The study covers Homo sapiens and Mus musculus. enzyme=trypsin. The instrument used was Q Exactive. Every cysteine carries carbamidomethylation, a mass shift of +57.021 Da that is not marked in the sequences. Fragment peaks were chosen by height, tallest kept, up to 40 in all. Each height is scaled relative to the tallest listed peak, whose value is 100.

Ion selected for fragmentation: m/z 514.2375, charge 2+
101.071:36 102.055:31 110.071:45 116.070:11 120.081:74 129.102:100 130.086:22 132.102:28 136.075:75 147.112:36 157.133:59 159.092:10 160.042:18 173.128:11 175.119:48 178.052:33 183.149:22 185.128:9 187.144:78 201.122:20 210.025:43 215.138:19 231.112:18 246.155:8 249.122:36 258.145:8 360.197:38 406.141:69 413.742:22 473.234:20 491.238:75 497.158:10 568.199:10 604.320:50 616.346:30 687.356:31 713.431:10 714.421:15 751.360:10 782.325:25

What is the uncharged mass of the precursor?
With 1.00728 as the proton mass, (m/z − 1.00728) × 2 = 1026.460 Da.

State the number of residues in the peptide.
It contains 8 residues.

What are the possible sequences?
EFM(+15.99)LMNAR - confident

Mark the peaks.
102.055 → a1
120.081 → Imm-F
175.119 → y1
246.155 → y2
249.122 → a2
360.197 → y3
406.141 → b3-H2O
491.238 → y4
604.320 → y5
687.356 → y6-CH4SO
751.360 → y6
782.325 → b6

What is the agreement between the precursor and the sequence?
The theoretical value, m/z 514.2386, yields a relative error of -2.2 ppm.